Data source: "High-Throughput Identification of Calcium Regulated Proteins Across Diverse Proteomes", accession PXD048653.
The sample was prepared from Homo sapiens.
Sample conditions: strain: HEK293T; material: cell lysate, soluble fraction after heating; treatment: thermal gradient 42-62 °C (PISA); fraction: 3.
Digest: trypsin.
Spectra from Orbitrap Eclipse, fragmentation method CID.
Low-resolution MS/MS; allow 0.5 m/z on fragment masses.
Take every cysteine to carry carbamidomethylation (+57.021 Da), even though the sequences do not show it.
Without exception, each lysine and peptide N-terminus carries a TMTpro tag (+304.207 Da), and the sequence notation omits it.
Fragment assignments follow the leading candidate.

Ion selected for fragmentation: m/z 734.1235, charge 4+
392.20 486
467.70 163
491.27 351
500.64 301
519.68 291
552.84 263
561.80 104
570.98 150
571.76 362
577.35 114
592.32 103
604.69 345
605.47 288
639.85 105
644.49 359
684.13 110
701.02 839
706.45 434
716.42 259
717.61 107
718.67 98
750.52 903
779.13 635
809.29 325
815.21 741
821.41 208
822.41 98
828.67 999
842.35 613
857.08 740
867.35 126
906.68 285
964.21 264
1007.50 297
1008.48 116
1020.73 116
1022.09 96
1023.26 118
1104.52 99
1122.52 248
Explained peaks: y3 392.20; y4 491.27; y10-H2O++ 552.84; y10++ 561.80; b4++ 570.98; y5 592.32; y12++ 639.85; b5++ 644.49; b6++ 701.02; y6 706.45; b7++ 750.52; b8++ 779.13; y7 821.41; y7 isotope 822.41; b9++ 828.67; b10++ 857.08; b11++ 906.68; b12++ 964.21; y9 1007.50; y9 isotope 1008.48; y10-H2O 1104.52; y10 1122.52
Best match: NKCEFLVGVGVDGEDNTVGCR
Confidence: confident, 99%
Chemical formula: C111[13C]14H203N31[15N]4O41S2 | Theoretical neutral mass: 2932.4668 Da | Bond coverage: 14 of 20 | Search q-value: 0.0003 | Organism: Homo sapiens | Measured neutral mass: 2932.465 Da | Order taken from the database: N1-E4, G13-E14, G19-R21